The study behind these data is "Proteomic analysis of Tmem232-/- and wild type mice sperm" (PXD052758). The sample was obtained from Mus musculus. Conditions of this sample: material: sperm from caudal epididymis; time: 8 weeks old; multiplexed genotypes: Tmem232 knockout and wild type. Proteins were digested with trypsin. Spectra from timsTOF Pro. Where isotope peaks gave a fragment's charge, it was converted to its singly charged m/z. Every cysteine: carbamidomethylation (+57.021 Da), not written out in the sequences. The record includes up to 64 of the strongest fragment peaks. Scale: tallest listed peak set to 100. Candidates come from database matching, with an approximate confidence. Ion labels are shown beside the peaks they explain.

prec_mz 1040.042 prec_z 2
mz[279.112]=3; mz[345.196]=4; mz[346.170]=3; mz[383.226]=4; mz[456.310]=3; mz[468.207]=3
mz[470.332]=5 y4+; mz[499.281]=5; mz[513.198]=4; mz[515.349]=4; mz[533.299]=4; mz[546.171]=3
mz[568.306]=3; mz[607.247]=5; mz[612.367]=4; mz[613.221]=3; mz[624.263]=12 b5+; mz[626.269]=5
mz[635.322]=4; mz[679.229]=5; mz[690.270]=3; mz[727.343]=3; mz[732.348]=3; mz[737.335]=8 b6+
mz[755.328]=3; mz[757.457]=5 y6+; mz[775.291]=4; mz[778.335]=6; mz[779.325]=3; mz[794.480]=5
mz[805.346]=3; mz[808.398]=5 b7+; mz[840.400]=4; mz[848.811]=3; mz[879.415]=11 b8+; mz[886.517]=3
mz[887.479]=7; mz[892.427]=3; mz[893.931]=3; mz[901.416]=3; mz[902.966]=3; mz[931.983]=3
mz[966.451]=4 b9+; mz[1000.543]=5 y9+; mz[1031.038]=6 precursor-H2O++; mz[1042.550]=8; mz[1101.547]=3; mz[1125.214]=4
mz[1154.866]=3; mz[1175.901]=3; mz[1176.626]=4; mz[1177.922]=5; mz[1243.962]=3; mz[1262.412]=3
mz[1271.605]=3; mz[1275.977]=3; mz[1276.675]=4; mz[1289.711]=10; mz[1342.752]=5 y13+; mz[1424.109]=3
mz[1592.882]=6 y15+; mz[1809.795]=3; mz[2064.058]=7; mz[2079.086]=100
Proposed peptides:
1. EDLEHLAASLDGAWTPLLK - very strong
Intensity explained: 19% | Backbone bonds with an ion: 9 of 18 | Precursor neutral mass: 2078.069 Da | Order taken from the database: E1-E4, D11-A13, W14-T15, P16-K19